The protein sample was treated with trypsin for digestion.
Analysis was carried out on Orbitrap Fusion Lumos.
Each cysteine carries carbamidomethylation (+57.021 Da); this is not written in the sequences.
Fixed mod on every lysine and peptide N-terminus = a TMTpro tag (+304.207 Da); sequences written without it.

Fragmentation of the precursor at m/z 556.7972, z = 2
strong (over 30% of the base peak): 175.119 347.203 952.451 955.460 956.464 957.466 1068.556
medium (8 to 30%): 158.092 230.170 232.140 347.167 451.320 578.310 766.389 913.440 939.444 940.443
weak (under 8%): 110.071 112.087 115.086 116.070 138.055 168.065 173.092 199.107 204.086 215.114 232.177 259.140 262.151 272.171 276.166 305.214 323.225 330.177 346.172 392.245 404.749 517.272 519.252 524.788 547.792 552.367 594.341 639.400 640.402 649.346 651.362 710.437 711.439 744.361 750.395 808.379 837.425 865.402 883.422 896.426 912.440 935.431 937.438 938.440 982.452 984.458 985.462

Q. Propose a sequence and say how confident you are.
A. STTGDATR
Conf.: 0.99

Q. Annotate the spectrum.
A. 175.119 is y1 | 347.203 is y3 | 766.389 is b5 | 158.092 is y1-NH3 | 259.140 is y2-NH3 | 837.425 is b6 | 112.087 is immonium R-NH3 | 276.166 is y2 | 305.214 is whole tag | 547.792 is parent-H2O^2+ | 392.245 is b1 | 594.341 is b3 | 519.252 is y5 | 330.177 is y3-NH3 | 651.362 is b4

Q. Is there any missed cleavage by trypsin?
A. No missed sites.